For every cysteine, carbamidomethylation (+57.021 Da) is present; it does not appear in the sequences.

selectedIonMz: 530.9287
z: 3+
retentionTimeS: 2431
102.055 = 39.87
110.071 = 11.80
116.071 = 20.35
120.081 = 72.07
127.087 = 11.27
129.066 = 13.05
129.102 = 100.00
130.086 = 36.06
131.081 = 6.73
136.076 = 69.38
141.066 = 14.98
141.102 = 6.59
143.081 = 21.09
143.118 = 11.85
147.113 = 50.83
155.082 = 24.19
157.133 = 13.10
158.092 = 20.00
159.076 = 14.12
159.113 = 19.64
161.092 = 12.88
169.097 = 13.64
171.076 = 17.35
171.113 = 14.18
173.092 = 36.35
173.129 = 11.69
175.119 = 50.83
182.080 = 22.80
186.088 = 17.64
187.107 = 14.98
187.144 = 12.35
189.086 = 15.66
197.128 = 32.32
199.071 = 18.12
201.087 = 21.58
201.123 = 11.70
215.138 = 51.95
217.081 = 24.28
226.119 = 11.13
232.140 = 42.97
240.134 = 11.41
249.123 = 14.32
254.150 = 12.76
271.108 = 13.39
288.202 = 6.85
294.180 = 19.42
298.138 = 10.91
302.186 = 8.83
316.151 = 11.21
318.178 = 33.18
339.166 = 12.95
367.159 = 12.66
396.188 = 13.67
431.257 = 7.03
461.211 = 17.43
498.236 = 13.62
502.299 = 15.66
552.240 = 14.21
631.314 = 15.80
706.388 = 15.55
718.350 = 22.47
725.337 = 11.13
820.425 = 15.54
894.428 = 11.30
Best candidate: STSDLLAGGASVANDGR
Conf.: highly likely
Other candidates: none close
Calculated monoisotopic mass: 1589.7645 Da | Mass error: -0.2 ppm | Intensity explained: 16% | Protein: CRC domain-containing protein (PTTT1_LOCUS2519, A0A8J9TD19) | Taxon: Phaeodactylum tricornutum | Precursor neutral mass: 1589.764 Da | Stretches of unproven order: S1-T2, S3-A10, V12-A13, N14-D15
Assignments: 175.119 = y1, 232.140 = y2, 461.211 = y4, 631.314 = y6, 718.350 = y7, 189.086 = b2, 158.092 = y1-NH3, 171.076 = b2-H2O, 161.092 = a2

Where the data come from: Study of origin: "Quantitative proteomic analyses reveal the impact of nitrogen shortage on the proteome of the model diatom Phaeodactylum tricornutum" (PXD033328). This sample is of Phaeodactylum tricornutum origin. 20 µg protein stacked in NuPAGE gel, in-gel trypsin digestion, tip-based strong cation exchange into 4 fractions, C18 desalting; nanoLC (Reprosil C18, 140 min gradient) on Q Exactive HF, data-dependent MS/MS. Conditions of this sample: strain: Pt1 CCMP2561; material: cells; time: 7 days. Proteins were digested with trypsin. Spectra were recorded on Q Exactive HF using HCD fragmentation.